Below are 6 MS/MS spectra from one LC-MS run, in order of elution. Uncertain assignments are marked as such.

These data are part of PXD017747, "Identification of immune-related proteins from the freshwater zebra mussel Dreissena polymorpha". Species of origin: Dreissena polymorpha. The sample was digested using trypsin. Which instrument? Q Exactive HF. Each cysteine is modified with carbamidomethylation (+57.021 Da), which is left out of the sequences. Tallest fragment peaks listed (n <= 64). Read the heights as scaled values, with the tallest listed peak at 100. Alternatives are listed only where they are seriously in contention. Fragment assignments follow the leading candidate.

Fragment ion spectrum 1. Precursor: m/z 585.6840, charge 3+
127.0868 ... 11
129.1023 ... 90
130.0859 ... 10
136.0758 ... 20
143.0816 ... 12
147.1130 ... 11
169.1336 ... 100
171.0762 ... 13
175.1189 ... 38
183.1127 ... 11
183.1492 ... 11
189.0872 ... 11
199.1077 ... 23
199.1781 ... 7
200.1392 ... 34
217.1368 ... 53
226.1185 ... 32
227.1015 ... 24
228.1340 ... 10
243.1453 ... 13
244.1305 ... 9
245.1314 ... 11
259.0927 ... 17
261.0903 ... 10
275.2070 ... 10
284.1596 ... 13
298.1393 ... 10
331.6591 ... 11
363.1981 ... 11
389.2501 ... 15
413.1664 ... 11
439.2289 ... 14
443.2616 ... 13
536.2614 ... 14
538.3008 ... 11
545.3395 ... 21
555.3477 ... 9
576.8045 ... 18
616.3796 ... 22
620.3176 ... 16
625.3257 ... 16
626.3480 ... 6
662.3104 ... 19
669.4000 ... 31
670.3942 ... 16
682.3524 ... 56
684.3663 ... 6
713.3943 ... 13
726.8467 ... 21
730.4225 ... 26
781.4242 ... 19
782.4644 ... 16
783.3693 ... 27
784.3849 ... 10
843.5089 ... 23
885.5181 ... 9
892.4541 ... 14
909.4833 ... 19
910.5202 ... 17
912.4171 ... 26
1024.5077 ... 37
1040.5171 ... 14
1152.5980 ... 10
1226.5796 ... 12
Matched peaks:
| m/z | ion |
|---|---|
| 147.1130 | y1 +K |
| 275.2070 | y2 +K |
| 389.2501 | y3 +N |
| 545.3395 | y5 +GV |
| 616.3796 | y6 +A |
| 730.4225 | y7 +N |
| 843.5089 | y8 +L |
| 228.1340 | b2 +NL |
| 669.4000 | b6 |
| 782.4644 | b7 +L |
| 910.5202 | b8 +Q |
| 129.1023 | y1-H2O |
| 130.0859 | y1-NH3 |
| 713.3943 | y7-NH3 |
| 538.3008 | b5-H2O |
| 200.1392 | a2 |
Leading candidate: NLKAELLQLNAGVNKK isolated at M+2 (prob. 0.99)

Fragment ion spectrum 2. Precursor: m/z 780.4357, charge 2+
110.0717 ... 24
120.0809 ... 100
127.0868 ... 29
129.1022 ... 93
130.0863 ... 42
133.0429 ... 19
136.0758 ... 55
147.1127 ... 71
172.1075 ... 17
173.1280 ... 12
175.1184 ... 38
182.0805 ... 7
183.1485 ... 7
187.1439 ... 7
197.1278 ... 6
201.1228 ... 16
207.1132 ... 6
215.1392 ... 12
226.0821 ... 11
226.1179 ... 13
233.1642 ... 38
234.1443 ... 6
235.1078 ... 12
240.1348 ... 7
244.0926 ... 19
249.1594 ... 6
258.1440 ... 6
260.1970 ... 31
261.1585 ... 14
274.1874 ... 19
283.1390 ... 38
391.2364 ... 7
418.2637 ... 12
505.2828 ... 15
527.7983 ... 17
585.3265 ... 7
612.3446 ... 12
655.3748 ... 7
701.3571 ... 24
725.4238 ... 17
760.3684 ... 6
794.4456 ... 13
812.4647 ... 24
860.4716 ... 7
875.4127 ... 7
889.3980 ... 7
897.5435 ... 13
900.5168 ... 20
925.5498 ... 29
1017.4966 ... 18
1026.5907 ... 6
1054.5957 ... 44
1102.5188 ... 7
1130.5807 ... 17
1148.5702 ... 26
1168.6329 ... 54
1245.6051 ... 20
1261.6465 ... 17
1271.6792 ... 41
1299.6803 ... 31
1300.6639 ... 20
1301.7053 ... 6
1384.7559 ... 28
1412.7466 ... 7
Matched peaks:
| m/z | ion |
|---|---|
| 147.1127 | y1 +K |
| 260.1970 | y2 +L |
| 391.2364 | y3 +M |
| 505.2828 | y4 +N |
| 612.3446 | b5 |
| 725.4238 | b6 +L |
| 812.4647 | b7 +S |
| 925.5498 | b8 +I |
| 1054.5957 | b9 +E |
| 527.7983 | b9++ |
| 1168.6329 | b10 +N |
| 1299.6803 | b11 +M |
| 1412.7466 | b12 +L |
| 129.1022 | y1-H2O |
| 130.0863 | y1-NH3 |
| 794.4456 | b7-H2O |
| 1026.5907 | a9 |
| 1271.6792 | a11 |
| 1384.7559 | a12 |
Leading candidate: VLRNELSIENMLK isolated at M+1 (prob. 0.99)

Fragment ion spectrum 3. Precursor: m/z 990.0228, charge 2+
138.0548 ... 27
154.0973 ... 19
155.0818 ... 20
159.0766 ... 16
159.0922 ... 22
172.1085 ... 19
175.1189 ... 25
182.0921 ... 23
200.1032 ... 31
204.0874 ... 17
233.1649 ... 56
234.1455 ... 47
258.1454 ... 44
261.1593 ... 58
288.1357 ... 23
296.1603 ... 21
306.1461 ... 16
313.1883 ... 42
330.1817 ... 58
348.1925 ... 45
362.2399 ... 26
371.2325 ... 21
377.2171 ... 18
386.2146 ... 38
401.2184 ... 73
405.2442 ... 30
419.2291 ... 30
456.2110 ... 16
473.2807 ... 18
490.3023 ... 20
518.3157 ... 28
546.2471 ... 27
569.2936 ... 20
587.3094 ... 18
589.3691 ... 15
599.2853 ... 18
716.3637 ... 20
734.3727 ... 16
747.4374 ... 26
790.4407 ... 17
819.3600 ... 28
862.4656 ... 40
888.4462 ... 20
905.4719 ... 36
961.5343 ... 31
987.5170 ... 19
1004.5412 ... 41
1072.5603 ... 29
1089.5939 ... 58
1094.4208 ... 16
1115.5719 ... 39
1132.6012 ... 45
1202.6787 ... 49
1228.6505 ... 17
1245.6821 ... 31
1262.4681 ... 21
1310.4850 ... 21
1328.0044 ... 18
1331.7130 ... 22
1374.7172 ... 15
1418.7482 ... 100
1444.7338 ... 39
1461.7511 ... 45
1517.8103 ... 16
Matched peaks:
| m/z | ion |
|---|---|
| 234.1455 | y2 +SK |
| 405.2442 | y3 +K[Carbamyl] |
| 589.3691 | y5 +AL |
| 790.4407 | y7 +NS |
| 905.4719 | y8 +D |
| 1004.5412 | y9 +V |
| 1132.6012 | y10 +Q |
| 1245.6821 | y11 +I |
| 1374.7172 | y12 +E |
| 261.1593 | b2 +LF |
| 348.1925 | b3 +S |
| 419.2291 | b4 +A |
| 734.3727 | b7 +VSE |
| 888.4462 | y8-NH3 |
| 987.5170 | y9-NH3 |
| 1115.5719 | y10-NH3 |
| 1228.6505 | y11-NH3 |
| 1444.7338 | y13-NH3 |
| 330.1817 | b3-H2O |
| 401.2184 | b4-H2O |
| 716.3637 | b7-H2O |
| 233.1649 | a2 |
| 159.0766 | int(SA) |
| 258.1454 | int(SAV) |
| 288.1357 | int(FSA-H2O) |
| 306.1461 | int(FSA) |
Leading candidate: LFSAVSEIQVDNSALK[Carbamyl]SK (prob. 0.90)
Error: -3.1 ppm

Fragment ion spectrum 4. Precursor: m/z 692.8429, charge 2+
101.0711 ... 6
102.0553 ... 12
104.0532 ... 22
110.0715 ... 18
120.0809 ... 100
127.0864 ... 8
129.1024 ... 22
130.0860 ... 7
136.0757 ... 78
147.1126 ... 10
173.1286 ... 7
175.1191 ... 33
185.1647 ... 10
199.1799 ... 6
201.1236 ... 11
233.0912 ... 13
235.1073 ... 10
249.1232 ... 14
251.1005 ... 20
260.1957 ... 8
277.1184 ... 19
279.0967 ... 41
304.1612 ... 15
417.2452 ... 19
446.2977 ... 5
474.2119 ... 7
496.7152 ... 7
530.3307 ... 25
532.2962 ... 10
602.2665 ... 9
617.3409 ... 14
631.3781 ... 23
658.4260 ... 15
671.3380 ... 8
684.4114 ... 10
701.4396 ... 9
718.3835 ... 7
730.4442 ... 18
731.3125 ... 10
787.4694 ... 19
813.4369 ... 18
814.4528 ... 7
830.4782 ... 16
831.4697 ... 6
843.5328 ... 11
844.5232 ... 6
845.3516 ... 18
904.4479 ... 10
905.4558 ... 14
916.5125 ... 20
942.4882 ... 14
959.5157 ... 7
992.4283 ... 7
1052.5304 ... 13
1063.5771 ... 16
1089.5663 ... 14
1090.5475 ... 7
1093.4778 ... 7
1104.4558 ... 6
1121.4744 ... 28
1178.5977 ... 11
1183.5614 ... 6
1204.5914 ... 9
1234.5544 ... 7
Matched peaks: -
Leading candidate: unassigned

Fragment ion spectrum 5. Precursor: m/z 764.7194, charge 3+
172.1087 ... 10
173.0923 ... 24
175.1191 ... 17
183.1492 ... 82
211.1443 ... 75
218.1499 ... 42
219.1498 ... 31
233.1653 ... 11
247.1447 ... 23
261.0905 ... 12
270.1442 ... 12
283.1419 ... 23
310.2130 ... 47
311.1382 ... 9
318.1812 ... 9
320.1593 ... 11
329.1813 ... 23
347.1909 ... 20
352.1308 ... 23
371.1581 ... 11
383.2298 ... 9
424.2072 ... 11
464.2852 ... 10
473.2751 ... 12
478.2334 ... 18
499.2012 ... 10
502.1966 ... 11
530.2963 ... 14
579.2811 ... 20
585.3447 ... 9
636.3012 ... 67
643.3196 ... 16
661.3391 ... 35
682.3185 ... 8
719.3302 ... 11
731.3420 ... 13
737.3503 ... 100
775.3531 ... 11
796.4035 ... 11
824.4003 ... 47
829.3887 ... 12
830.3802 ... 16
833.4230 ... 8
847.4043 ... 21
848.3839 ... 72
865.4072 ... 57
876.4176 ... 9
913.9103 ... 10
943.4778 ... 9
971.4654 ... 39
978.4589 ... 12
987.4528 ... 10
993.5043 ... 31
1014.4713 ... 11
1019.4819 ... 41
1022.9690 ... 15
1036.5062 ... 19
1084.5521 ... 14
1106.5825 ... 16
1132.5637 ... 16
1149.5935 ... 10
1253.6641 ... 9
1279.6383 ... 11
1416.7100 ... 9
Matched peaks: -
Leading candidate: none found

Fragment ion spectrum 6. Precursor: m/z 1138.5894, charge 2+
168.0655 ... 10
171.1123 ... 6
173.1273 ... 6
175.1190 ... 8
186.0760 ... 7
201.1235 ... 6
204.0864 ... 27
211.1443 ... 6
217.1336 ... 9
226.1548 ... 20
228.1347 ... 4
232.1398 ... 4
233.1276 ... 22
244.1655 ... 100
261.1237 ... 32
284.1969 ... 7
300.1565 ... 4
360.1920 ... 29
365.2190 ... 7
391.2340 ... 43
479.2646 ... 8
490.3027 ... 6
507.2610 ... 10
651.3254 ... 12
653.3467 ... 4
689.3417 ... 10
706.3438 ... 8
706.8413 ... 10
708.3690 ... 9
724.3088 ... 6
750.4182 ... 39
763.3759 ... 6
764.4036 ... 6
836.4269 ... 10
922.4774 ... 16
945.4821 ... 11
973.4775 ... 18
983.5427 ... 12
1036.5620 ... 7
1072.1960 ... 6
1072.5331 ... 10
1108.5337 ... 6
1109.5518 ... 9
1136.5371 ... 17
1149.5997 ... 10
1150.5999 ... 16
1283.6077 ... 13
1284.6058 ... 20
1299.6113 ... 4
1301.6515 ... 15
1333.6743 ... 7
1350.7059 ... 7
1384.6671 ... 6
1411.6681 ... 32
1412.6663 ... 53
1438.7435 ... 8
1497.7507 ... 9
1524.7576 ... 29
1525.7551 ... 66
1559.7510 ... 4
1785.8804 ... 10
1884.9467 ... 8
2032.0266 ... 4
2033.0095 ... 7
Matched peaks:
| m/z | ion |
|---|---|
| 244.1655 | y2 +PK |
| 391.2340 | y3 +F |
| 490.3027 | y4 +V |
| 750.4182 | y6 +PY |
| 1438.7435 | y11 |
| 171.1123 | b2 +LG |
| 284.1969 | b3 +L |
| 973.4775 | b8 |
| 1136.5371 | b9 +Y |
| 1283.6077 | b10 +F |
| 1411.6681 | b11 +Q |
| 706.3438 | b11++ |
| 1524.7576 | b12 +I |
| 226.1548 | y2-H2O |
| 1072.5331 | y17-NH3++ |
| 945.4821 | a8 |
| 300.1565 | int(GLE) |
| 360.1920 | int(PYV) |
| 507.2610 | int(PYVF) |
| 706.8413 | b11++ isotope |
| 1284.6058 | b10 isotope |
| 1412.6663 | b11 isotope |
| 1525.7551 | b12 isotope |
Leading candidate: LGLEFFEHYFQIPYVFPK isolated at M+2 (prob. 0.99)